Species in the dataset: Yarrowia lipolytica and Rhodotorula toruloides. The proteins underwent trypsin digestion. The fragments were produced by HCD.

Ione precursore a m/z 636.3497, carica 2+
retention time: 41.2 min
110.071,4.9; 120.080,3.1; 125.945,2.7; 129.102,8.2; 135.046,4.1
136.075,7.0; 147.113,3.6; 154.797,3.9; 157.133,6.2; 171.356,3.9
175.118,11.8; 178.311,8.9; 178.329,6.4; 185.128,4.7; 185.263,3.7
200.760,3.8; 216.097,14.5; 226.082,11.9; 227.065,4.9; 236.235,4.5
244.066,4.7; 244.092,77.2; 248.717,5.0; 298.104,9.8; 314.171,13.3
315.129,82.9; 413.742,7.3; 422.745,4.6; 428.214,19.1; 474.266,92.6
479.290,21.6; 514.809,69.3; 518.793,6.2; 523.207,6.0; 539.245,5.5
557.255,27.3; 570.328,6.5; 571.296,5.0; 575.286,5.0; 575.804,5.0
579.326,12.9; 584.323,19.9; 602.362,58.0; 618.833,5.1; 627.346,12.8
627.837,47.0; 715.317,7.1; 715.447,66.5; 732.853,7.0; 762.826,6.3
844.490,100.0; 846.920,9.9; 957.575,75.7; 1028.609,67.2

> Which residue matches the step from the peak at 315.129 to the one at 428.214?
Peak-to-peak difference 113.085; matches leucine or isoleucine (L/I), residue mass 113.084.

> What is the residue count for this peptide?
Peptide length = 11 residues.

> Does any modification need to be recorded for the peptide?
No, none.

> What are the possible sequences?
  NEALELKPTTR - very strong, 99%

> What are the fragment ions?
844.490 [y7], 474.266 [y4], 315.129 [b3], 244.092 [b2], 957.575 [y8], 514.809 [y9 2+], 1028.609 [y9], 715.447 [y6], 602.362 [y5], 627.837 [parent-NH3 2+], 557.255 [b5], 479.290 [y8 2+], 428.214 [b4], 216.097 [a2], 314.171 [EAL internal], 579.326 [y10 2+], 627.346 [parent-H2O 2+], 226.082 [b2-H2O], 175.118 [y1], 298.104 [b3-NH3], 413.742 [y7-H2O 2+], 570.328 [y10-H2O 2+], 157.133 [AL-CO internal], 539.245 [b5-H2O], 227.065 [b2-NH3], 185.128 [AL internal], 422.745 [y7 2+]

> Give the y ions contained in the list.
y1, y4, y5, y6, y7, y8, y9 and y10.

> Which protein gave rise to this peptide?
[histone H3]-trimethyl-L-lysine(4) demethylase (Rt10032_c08g3689, A0A511KH39, Rhodotorula toruloides), residues 403 to 413; number of other genes with the same peptide: 2.

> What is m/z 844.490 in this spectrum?
The m/z 844.490 peak is y7, meaning the last 7 residues (ELKPTTR), charge 1+.

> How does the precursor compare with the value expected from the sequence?
Referenced to the computed m/z of 636.3513, the error is -2.6 ppm.